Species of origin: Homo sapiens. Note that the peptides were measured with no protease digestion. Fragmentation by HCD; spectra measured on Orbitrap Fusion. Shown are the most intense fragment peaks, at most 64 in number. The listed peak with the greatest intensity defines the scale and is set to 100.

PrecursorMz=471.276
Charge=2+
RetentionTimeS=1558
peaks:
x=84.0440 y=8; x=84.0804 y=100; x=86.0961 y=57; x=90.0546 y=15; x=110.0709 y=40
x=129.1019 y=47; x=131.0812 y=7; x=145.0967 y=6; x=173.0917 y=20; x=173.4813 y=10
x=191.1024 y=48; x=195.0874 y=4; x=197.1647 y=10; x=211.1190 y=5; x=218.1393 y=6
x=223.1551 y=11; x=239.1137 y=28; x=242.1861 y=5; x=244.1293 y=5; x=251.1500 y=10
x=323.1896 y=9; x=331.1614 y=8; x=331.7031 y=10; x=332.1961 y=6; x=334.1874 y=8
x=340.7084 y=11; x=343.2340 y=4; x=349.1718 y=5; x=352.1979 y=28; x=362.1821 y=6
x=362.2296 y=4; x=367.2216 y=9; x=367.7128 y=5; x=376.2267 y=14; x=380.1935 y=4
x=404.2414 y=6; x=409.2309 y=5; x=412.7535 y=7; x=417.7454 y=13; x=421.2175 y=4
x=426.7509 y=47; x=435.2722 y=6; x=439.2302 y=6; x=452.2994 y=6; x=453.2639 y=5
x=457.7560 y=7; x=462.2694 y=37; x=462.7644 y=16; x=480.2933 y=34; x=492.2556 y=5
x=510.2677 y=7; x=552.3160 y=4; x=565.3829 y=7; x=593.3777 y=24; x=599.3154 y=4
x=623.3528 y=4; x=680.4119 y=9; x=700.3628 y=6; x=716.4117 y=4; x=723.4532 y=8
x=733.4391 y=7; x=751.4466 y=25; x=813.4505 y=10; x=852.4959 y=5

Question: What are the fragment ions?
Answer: 84.0804 is immonium K-NH3; 86.0961 is immonium L/I; 90.0546 is y1; 110.0709 is immonium H; 173.0917 is y2-H2O; 191.1024 is y2; 211.1190 is int(TH-CO); 223.1551 is int(HI-CO); 239.1137 is int(TH); 242.1861 is b2; 244.1293 is y3-H2O; 251.1500 is int(HI); 331.1614 is y4-H2O; 331.7031 is b6-H2O++; 332.1961 is b6-NH3++; 334.1874 is int(LTH-H2O); 340.7084 is b6++; 343.2340 is b3; 349.1718 is y4; 352.1979 is int(LTH); 367.2216 is b7-H2O++; 367.7128 is b7-NH3++; 376.2267 is b7++; 417.7454 is b8-H2O++; 426.7509 is b8++; 439.2302 is int(THIS); 452.2994 is a4; 462.2694 is precursor-H2O++; 462.7644 is precursor-NH3++; 480.2933 is b4; 565.3829 is a5; 593.3777 is b5; 599.3154 is y6; 680.4119 is b6; 700.3628 is y7; 723.4532 is a7; 733.4391 is b7-H2O; 751.4466 is b7; 813.4505 is y8; 852.4959 is b8

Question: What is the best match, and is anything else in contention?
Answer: KLTHISATA, probability 99%